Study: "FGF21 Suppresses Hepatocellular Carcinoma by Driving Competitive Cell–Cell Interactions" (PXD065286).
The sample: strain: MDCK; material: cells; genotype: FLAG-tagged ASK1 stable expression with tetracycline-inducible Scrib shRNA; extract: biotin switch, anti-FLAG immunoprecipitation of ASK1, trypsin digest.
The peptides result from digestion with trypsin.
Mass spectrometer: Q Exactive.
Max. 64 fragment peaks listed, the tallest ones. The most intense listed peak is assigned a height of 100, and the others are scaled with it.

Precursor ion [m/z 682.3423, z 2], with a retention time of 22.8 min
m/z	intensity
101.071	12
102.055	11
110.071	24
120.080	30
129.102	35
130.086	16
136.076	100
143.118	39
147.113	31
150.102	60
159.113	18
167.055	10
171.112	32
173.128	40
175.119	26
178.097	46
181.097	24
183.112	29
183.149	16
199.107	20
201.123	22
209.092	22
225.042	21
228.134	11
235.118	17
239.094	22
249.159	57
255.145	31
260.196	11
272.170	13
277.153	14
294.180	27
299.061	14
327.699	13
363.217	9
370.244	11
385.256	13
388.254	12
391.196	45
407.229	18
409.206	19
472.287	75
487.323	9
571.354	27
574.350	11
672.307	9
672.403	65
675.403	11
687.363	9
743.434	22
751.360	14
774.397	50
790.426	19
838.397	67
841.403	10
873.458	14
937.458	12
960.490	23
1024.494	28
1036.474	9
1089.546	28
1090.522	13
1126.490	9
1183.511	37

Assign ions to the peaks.
147.113 (y1 +K), 260.196 (y2 +L), 407.229 (y3 +M[+15.9949]), 751.360 (y6 +SEQ), 838.397 (y7 +S), 937.458 (y8 +V), 1024.494 (y9 +S), 129.102 (y1-H2O), 130.086 (y1-NH3), 687.363 (y6-CH4SO), 774.397 (y7-CH4SO), 960.490 (y9-CH4SO), 209.092 (b2-H2O), 409.206 (b4-H2O), 102.055 (a1), 199.107 (a2), 101.071 (Q immonium)

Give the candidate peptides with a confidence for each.
1) EPISVSSEQM[+15.9949]LK (99%)

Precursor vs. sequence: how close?
That is an error of 0.0 ppm, since the calculated m/z is 682.3423.